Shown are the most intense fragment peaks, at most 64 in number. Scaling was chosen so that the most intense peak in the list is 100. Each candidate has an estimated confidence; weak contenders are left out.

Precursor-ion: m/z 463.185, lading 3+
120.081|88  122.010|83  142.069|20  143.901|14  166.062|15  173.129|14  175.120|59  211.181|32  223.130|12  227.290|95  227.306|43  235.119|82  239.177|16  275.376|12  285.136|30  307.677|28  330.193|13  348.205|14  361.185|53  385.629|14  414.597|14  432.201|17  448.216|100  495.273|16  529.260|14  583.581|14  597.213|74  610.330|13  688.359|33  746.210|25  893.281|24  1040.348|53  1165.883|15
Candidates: {"LPHFFC[Methylthio]C[Methylthio]SGER": "99%"}
Formula: C59H86N16O15S4 | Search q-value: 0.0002 | Observed mass: 1386.533 Da
Annotated peaks: immonium F at 120.081 | y1 at 175.120 | internal-PH at 235.119 | internal-HF at 285.136 | b3-18 at 330.193 | b3 at 348.205 | y3 at 361.185 | internal-HFF at 432.201 | y4 at 448.216 | b4 at 495.273 | internal-PHFF at 529.260 | y5 at 597.213 | y6 at 746.210 | y7 at 893.281 | y8 at 1040.348

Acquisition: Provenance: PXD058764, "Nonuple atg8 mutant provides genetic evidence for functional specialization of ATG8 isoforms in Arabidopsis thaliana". Sample species: Arabidopsis thaliana. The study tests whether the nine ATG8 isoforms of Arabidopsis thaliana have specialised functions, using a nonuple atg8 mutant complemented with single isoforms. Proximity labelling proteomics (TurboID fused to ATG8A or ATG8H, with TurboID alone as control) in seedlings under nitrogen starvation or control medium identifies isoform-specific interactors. Sample details: strain: Col-0; material: seedlings, 7-day-old; extract: streptavidin pull-down of biotinylated proteins, on-bead trypsin digest. Digestion was done with trypsin. MS instrument: Orbitrap Exploris 480 | fragmentation: HCD.